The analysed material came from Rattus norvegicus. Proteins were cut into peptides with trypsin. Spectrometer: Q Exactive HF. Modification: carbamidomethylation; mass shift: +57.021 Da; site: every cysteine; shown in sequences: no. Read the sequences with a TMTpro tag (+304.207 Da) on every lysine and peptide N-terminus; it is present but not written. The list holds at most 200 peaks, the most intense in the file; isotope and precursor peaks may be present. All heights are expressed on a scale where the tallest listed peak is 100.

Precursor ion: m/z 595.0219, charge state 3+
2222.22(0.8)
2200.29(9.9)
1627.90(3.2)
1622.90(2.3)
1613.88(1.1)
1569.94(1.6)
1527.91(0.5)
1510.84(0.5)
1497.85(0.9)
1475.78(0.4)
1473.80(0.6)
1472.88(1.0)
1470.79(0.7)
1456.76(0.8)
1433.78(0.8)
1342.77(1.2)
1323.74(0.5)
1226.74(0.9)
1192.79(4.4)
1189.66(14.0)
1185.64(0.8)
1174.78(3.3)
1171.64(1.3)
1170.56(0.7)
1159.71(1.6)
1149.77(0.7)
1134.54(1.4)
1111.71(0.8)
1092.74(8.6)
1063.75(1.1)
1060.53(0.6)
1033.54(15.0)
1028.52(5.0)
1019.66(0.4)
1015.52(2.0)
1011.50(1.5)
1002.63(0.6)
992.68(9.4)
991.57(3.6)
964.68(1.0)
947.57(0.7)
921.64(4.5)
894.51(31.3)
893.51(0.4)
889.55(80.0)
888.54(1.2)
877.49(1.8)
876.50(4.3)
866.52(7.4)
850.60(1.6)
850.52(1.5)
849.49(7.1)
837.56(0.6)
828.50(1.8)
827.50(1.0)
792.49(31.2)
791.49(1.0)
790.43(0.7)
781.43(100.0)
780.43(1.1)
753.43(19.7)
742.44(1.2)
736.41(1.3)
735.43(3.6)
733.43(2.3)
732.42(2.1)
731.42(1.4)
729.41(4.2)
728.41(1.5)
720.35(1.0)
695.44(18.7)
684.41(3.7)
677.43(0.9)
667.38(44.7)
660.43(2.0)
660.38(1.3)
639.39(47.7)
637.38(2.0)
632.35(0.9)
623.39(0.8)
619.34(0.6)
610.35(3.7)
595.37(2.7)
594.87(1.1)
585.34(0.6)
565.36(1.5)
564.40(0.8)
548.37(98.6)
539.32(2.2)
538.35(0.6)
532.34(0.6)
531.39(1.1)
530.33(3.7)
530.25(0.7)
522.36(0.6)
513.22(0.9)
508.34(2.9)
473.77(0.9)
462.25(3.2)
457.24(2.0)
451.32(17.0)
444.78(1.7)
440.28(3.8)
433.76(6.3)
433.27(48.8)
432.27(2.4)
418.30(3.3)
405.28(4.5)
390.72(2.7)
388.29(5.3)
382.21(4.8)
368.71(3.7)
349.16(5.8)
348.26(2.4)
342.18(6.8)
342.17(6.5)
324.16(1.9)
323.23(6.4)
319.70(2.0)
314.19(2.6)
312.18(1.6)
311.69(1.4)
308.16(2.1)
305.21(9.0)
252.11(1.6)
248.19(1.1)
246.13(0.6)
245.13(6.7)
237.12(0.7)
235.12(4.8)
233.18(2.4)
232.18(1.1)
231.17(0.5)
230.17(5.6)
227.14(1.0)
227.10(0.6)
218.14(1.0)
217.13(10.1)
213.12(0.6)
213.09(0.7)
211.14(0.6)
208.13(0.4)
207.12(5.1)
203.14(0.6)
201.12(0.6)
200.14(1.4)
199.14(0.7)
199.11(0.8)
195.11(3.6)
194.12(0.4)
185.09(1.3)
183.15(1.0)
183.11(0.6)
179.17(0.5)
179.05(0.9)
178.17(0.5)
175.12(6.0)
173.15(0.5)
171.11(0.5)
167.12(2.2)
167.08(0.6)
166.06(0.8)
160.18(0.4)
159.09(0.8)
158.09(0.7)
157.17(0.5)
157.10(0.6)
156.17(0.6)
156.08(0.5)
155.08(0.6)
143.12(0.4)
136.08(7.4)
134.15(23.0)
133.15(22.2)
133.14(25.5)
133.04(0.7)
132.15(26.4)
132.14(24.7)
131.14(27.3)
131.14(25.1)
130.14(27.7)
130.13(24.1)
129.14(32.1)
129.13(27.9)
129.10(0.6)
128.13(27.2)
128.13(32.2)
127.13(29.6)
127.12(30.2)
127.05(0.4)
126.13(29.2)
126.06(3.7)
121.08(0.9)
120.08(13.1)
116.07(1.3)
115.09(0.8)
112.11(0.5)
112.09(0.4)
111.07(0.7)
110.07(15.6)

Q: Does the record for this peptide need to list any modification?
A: No, none.

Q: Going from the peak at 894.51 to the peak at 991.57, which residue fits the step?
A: gap=97.06; residue=proline (P); residue mass=97.05

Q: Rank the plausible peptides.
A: QPHNLPPFPK [0.99]

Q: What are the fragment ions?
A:
m/z 451.32: y1
m/z 548.37: y2
m/z 695.44: y3
m/z 792.49: y4
m/z 889.55: y5
m/z 1002.63: y6
m/z 433.27: b1
m/z 530.33: b2
m/z 667.38: b3
m/z 781.43: b4
m/z 894.51: b5
m/z 991.57: b6
m/z 677.43: y3-H2O
m/z 382.21: b4-H2O++
m/z 876.50: b5-H2O
m/z 405.28: a1
m/z 639.39: a3
m/z 753.43: a4
m/z 866.52: a5
m/z 167.12: internal PP-CO
m/z 183.15: internal LP-CO
m/z 195.11: internal PP
m/z 207.12: internal PH-CO
m/z 211.14: internal LP
m/z 217.13: internal PF-CO
m/z 235.12: internal PH
m/z 245.13: internal PF
m/z 252.11: internal HN
m/z 342.18: internal PPF
m/z 349.16: internal PHN
m/z 462.25: internal PHNL
m/z 110.07: imm(H)
m/z 120.08: imm(F)
m/z 305.21: whole tag
m/z 126.13: tag reporter
m/z 127.12: tag reporter
m/z 127.13: tag reporter
m/z 128.13: tag reporter
m/z 128.13: tag reporter
m/z 129.13: tag reporter
m/z 129.14: tag reporter
m/z 130.13: tag reporter
m/z 130.14: tag reporter
m/z 131.14: tag reporter
m/z 131.14: tag reporter
m/z 132.14: tag reporter
m/z 132.15: tag reporter
m/z 133.14: tag reporter
m/z 133.15: tag reporter
m/z 134.15: tag reporter
m/z 111.07: imm(H) iso1
m/z 121.08: imm(F) iso1
m/z 208.13: internal PH-CO iso1
m/z 218.14: internal PF-CO iso1
m/z 246.13: internal PF iso1

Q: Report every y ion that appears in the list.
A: y1, y2, y3, y4, y5 and y6.

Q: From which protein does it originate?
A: ARFGEF family member 3 (Arfgef3, A0A8I5ZMK5), residues 2028 to 2037 (not unique: other genes encoding it, 1).

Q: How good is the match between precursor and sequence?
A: +0.1 ppm, based on a calculated m/z of 595.0219.